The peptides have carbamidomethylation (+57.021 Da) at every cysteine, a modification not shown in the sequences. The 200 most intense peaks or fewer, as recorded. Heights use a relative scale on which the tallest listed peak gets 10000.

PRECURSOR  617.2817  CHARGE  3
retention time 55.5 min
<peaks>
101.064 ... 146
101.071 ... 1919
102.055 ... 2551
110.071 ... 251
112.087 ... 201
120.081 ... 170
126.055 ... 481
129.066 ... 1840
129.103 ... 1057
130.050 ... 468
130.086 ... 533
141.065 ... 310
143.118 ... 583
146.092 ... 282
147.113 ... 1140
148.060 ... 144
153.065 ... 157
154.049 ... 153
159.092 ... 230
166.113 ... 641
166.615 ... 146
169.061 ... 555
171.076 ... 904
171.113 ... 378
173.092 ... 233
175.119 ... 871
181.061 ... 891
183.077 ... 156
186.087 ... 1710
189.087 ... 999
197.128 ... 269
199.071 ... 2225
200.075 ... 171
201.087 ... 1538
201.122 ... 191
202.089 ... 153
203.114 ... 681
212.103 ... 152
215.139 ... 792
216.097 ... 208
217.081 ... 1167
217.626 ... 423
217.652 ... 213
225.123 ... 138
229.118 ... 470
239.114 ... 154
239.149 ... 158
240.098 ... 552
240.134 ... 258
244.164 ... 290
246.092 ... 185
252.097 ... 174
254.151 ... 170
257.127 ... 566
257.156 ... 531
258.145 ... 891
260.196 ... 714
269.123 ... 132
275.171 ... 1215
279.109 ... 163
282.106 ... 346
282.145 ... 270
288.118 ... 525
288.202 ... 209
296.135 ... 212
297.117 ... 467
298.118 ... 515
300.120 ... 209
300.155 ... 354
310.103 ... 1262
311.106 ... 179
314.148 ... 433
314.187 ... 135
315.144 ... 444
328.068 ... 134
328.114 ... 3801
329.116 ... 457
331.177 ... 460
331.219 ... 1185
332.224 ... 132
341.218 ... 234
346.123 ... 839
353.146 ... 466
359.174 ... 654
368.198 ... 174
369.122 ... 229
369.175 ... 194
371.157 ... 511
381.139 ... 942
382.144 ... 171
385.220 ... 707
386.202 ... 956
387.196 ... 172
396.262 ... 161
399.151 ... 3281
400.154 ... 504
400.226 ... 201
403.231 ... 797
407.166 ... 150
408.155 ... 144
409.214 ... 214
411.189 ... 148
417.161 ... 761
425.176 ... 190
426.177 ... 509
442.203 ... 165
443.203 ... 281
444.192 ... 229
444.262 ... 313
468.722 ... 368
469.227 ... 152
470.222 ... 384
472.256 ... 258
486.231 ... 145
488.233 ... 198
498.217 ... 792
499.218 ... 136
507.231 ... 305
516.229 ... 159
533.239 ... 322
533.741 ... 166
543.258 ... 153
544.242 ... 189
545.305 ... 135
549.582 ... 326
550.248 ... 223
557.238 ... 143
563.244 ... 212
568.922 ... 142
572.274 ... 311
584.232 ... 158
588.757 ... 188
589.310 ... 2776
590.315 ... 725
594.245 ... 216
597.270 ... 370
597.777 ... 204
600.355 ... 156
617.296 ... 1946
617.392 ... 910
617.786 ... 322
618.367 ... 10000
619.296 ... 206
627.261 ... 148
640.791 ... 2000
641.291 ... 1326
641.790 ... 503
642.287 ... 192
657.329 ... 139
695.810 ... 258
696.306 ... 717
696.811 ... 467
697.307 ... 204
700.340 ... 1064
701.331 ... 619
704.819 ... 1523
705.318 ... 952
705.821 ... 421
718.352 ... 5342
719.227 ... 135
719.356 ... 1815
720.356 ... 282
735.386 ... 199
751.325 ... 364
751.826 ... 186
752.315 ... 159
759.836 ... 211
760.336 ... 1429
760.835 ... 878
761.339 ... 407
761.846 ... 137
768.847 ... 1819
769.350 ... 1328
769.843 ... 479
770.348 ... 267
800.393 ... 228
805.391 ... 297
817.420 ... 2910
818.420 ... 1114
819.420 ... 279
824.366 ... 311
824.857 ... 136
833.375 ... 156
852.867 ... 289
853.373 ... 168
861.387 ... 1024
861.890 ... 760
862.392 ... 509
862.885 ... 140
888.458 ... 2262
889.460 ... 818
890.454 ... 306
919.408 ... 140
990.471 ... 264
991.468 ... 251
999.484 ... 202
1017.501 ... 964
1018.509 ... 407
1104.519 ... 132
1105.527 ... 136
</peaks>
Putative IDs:
1. GAGQQQSQEMMEVDRR: 0.99
PTMs: none; Chemical formula: C71H120N26O28S2; Monoisotopic mass: 1848.8207 Da; Error: +1.4 ppm; Matched intensity: 26%; Cleavages seen: 11 of 15; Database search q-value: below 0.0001; Source protein: Protein phosphatase 1 regulatory subunit 7 (PPP1R7, Q15435); Species: Homo sapiens
Ion assignments: 102.055 [Imm-E], 640.791 [y10++], 101.071 [a2], 129.066 [b2], 768.847 [y12++], 186.087 [b3], 704.819 [y11++], 760.336 [y12-NH3++], 769.350 [y12++ isotope], 641.291 [y10++ isotope], 331.219 [y2], 861.387 [y14++], 705.318 [y11++ isotope], 760.835 [y12-NH3++ isotope], 175.119 [y1], 861.890 [y14++ isotope], 696.306 [y11-NH3++], 166.113 [y2++], 862.392 [y14++ 2nd isotope], 641.790 [y10++ 2nd isotope], 696.811 [y11-NH3++ isotope], 297.117 [b4-NH3], 314.148 [b4], 705.821 [y11++ 2nd isotope], 761.339 [y12-NH3++ 2nd isotope], 597.270 [y9++], 468.722 [y7++], 533.239 [y8++], 824.366 [y13-NH3++], 805.391 [y6], 852.867 [y14-NH3++], 695.810 [y11-H2O++], 296.135 [b4-H2O], 759.836 [y12-H2O++], 597.777 [y9++ isotope], 697.307 [y11-NH3++ 2nd isotope], 112.087 [Imm-R-NH3], 642.287 [y10++ 3rd isotope], 425.176 [b5-NH3], 588.757 [y9-NH3++], 853.373 [y14-NH3++ isotope], 533.741 [y8++ isotope], 442.203 [b5], 469.227 [y7++ isotope], 166.615 [y2++ isotope], 919.408 [y7-NH3], 657.329 [y5-NH3], 761.846 [y12-NH3++ 3rd isotope], 332.224 [y2 isotope]

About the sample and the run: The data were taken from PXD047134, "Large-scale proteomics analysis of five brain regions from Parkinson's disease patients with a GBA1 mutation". The sample is from Homo sapiens. Experimental condition: material: brain tissue; clinical group: control. Cleavage enzyme: trypsin. The peptide ions were fragmented by HCD; the mass spectrometer was Q Exactive HF.